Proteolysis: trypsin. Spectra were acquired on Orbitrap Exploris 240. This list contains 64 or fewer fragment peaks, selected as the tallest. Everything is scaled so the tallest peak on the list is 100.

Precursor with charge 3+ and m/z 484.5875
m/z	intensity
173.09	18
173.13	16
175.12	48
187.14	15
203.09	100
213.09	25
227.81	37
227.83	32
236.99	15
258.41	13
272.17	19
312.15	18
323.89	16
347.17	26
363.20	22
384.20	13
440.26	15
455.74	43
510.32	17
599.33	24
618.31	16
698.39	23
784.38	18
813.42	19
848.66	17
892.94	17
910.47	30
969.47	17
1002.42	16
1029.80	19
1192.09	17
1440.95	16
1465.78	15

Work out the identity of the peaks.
{"175.12": "y1 +R", "363.20": "y3 +TS", "599.33": "y5 +VH", "698.39": "y6 +V", "813.42": "y7 +D", "910.47": "y8 +P", "455.74": "y8++", "173.09": "a2", "312.15": "int(PDV)"}

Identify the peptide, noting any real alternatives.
{"EADLIPDVVHTSR": "99%"}